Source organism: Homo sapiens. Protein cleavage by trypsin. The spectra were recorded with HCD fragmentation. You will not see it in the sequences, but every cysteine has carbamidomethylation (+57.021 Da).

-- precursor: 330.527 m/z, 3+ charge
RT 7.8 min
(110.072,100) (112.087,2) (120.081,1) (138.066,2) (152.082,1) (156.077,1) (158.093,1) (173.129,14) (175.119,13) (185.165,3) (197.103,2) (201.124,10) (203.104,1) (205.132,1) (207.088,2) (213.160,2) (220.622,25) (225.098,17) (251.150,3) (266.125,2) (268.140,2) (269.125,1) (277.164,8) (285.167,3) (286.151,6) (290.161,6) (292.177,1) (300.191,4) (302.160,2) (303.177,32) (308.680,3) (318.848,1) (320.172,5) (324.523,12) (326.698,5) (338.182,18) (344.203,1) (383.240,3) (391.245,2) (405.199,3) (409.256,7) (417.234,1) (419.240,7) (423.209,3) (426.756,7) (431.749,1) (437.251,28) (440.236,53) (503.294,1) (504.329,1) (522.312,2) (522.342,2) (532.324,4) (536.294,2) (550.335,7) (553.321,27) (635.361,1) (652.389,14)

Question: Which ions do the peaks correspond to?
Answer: 110.07 = imm(H), 440.24 = y3, 303.18 = y2, 437.25 = b4, 553.32 = y4, 220.62 = y3(2+), 338.18 = b3, 225.10 = b2, 173.13 = int. SL-CO, 652.39 = y5, 175.12 = y1, 324.52 = prec-H2O(3+), 201.12 = int. SL, 277.16 = y4(2+), 550.34 = b5, 409.26 = a4, 426.76 = y7(2+), 419.24 = b4-H2O, 286.15 = y2-NH3, 320.17 = b3-H2O, 326.70 = y5(2+), 532.32 = b5-H2O, 300.19 = int. SLV, 383.24 = y6(2+), 423.21 = y3-NH3, 185.17 = int. LV-CO, 251.15 = int. LH, 285.17 = y2-H2O, 522.34 = a5, 266.13 = int. HQ, 112.09 = imm(R-NH3), 536.29 = y4-NH3, 207.09 = b2-H2O, 213.16 = int. LV, 197.10 = a2, 344.20 = b6(2+), 635.36 = y5-NH3, 158.09 = y1-NH3

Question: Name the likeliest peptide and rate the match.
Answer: HSLVLHQR [0.99]